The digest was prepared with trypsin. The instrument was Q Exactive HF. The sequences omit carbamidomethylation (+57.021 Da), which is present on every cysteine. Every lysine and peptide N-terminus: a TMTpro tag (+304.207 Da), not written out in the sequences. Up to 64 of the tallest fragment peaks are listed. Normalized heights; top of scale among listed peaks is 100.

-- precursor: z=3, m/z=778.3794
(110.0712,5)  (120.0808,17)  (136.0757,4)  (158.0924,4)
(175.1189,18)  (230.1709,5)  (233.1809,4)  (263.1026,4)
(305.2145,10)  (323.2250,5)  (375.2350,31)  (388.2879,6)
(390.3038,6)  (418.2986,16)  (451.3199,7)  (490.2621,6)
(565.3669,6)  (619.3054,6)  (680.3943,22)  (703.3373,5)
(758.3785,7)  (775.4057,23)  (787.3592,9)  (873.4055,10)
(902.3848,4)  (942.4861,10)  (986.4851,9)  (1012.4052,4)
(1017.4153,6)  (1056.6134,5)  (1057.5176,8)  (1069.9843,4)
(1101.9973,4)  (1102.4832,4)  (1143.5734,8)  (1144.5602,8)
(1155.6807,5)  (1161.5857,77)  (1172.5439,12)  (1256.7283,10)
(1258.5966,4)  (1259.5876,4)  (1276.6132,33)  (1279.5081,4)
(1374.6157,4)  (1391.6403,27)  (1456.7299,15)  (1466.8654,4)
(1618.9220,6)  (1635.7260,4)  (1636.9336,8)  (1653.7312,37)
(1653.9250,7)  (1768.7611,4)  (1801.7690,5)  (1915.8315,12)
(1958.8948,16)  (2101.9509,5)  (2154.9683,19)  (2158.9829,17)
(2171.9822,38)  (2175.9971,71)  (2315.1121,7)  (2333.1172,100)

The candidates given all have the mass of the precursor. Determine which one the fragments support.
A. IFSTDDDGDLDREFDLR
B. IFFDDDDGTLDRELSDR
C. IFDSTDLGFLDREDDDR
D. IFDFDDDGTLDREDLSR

IFDFDDDGTLDREDLSR (D). Number of matched b and y ions: 6 for A, 15 for B, 8 for C and 18 for D.

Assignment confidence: confident
Interpreted peaks: {"imm(F)": 120.08, "y1-NH3": 158.09, "y1": 175.12, "internal FD": 263.10, "whole tag": 305.21, "y3": 375.24, "a1": 390.30, "b1": 418.30, "y4": 490.26, "b2": 565.37, "y5": 619.31, "b3": 680.39, "y6-NH3": 758.38, "y6": 775.41, "y7-NH3": 873.41, "b5": 942.49, "y8-NH3": 986.49, "b6": 1057.52, "y10-H2O": 1143.57, "y10-NH3": 1144.56, "y10": 1161.59, "b7": 1172.54, "y11-H2O": 1258.60, "y11-NH3": 1259.59, "y11": 1276.61, "y12-NH3": 1374.62, "y12": 1391.64, "y14-H2O": 1635.73, "y14": 1653.73, "y15": 1768.76, "y16": 1915.83, "b14": 1958.89, "parent": 2333.12}